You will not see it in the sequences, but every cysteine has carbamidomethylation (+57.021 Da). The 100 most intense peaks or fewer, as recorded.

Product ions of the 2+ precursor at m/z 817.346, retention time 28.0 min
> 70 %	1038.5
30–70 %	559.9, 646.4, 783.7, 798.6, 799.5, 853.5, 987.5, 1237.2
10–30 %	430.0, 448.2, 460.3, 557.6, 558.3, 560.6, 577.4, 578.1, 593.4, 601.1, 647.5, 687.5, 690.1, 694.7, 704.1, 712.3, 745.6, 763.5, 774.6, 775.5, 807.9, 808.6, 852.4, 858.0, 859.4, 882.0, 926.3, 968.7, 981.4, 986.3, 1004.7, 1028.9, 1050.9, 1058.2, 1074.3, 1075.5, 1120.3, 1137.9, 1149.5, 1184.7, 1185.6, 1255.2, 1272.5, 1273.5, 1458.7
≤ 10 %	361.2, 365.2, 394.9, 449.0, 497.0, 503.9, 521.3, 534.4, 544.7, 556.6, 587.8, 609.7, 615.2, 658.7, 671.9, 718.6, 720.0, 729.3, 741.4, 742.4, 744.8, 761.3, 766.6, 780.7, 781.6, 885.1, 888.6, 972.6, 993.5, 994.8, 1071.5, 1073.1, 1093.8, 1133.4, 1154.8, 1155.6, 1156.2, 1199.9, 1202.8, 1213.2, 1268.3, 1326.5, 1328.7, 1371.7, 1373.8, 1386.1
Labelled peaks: {"361.2": "y3", "460.3": "y4", "593.4": "y10++", "687.5": "y12++", "808.6": "parent-H2O++", "853.5": "y7", "981.4": "y8", "1038.5": "y9", "1185.6": "y10", "1272.5": "y11", "1326.5": "b12-H2O", "1373.8": "y12"}
Proposed sequence: EMTSFGQYDDVADR
Probability: 99%
Mods: none | Theoretical neutral mass: 1632.6726 Da | Cleavages seen: 8 of 13 | Taxon: Anaerotignum neopropionicum | Order taken from the database: E1-M2, Y8-D10, A12-R14

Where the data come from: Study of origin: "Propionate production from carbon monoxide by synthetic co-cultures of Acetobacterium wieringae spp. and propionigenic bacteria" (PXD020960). The study covers Acetobacterium wieringae and Anaerotignum neopropionicum DSM 3847. Recorded for this sample: strain: Acetobacterium wieringae strain JM + Anaerotignum neopropionicum DSM 3847; material: cell pellet; treatment: carbon monoxide with 20 mM acetate; medium: basal medium with 1 mM formate, 0.1 g/L yeast extract, 20 mM acetate, CO/N2/CO2 (50:30:20) headspace; time: day 15; extract: SDS lysate, in-gel trypsin digest; fraction: gel slice 1. Protein cleavage by trypsin. Fragmentation: CID; instrument: LTQ Orbitrap. Expect fragment mass errors of up to 0.5 m/z.